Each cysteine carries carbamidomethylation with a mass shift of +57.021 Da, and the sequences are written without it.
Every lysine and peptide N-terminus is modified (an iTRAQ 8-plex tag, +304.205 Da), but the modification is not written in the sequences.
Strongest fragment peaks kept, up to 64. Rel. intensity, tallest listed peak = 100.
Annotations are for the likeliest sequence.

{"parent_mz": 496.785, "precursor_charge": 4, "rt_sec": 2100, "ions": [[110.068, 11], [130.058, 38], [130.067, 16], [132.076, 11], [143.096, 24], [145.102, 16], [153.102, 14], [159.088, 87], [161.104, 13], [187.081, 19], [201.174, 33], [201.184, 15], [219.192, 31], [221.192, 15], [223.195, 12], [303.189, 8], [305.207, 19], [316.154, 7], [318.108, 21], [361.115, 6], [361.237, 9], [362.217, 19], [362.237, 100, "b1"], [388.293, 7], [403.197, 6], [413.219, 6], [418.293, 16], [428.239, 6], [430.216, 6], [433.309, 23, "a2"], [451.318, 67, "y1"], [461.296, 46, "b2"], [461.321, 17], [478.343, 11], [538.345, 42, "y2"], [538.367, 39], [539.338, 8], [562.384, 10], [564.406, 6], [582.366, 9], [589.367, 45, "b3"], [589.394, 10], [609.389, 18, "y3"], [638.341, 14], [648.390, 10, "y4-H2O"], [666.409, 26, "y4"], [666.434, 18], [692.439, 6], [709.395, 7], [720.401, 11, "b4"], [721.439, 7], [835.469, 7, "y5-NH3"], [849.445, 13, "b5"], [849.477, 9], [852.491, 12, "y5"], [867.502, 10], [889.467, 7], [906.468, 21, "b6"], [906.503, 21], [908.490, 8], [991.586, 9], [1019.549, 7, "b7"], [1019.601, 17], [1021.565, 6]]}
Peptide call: GVQMEGLLWGASK (firm, 99%)
Modifications: only the fixed ones | Intensity explained: 38% | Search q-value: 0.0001 | Neutral mass: 1983.111 Da

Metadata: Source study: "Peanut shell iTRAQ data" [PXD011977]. Source organism: Arachis hypogaea. Sample details: run type: fraction series; material: shell; extract: high-pH reversed-phase peptide fraction; itraq channels: mixed treatment conditions. Digestion enzyme: trypsin. Instrument: TripleTOF 5600.